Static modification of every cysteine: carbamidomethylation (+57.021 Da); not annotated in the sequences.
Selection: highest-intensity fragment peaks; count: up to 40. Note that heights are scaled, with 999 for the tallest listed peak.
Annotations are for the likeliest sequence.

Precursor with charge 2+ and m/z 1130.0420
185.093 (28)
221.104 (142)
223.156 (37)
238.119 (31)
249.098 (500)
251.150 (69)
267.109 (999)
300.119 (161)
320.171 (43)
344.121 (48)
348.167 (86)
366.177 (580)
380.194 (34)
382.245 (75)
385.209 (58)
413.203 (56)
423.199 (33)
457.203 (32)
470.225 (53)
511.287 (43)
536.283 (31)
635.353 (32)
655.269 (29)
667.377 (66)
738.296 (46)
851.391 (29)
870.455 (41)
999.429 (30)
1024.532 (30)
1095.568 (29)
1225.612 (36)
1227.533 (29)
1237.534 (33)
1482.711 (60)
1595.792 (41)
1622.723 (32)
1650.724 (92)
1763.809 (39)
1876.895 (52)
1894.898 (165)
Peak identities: int PS 185.093 | int HL-CO 223.156 | b2-H2O 249.098 | int HL 251.150 | b2 267.109 | int PSD 300.119 | b3-H2O 348.167 | b3 366.177 | int EHL 380.194 | y3 382.245 | int EVGV 385.209 | int PSDI 413.203 | int GVEH 423.199 | int PSDIG 470.225 | y4 511.287 | y6 667.377 | y9 1024.532 | y10 1095.568
Proposed peptides:
* EHVPSDIGAEEAEEVGVEHLL (confidence 90%)
Mods: none
Precursor mass error: -0.4 ppm
Source protein: 26S proteasome non-ATPase regulatory subunit 7 (rpn-8, O61792)
Taxon: Caenorhabditis elegans
Measured neutral mass: 2258.069 Da
Order not shown by the fragments: E1-H2, P4-E11, E13-V15, G16-V17, H19-L21

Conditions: The sample under study is from Caenorhabditis elegans. Conditions of this sample: strain: syp-4::ha(ie29); gfp::cosa-1(meIs8); genotype: HA-tagged SYP-4, GFP-tagged COSA-1; material: meiotic nuclei from germline; time: young adult (48 hours after L1); medium: peptone-enriched nematode growth medium with E. coli OP50; treatment: bait: anti-HA antibody (SYP-4::HA); extract: anti-HA immunoprecipitation, in-gel digestion. Peptides were generated by digestion with chymotrypsin.